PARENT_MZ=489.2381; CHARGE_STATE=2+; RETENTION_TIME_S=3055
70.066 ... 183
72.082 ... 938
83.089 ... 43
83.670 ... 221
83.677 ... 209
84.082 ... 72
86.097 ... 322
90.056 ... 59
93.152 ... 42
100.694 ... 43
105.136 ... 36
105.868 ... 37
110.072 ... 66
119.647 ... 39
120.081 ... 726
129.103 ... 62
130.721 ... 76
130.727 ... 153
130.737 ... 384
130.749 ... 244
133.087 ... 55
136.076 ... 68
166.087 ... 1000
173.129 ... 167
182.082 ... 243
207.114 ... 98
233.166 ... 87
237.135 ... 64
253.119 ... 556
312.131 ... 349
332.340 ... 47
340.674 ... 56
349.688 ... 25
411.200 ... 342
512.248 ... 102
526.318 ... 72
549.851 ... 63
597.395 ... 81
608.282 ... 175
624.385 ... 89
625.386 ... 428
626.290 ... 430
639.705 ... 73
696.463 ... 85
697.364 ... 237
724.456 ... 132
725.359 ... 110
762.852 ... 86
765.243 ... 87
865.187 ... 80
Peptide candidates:
1) SSHVTNVSF | almost certain, 99%
Error: +0.2 ppm
Intensity explained: 54%
Bond coverage: 6 of 8
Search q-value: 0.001
Protein's organism: Homo sapiens
Stretches of unproven order: S1-H3
Peak labels: imm. V = 72.082, imm. H = 110.072, imm. F = 120.081, y1 = 166.087, int. HV = 237.135, y2 = 253.119, b3 = 312.131, b4 = 411.200, b5 = 512.248, b6-H2O = 608.282, b6 = 626.290, a7 = 697.364, b7 = 725.359

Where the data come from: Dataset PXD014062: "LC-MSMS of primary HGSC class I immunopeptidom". Taxon: Homo sapiens. Experimental condition: material: ovarian tumor tissue; clinical group: high-grade serous ovarian carcinoma; extract: MHC class I immunoprecipitated peptides (W6/32). No enzymatic digestion preceded the measurement of these peptides. Spectrometer: Q Exactive HF.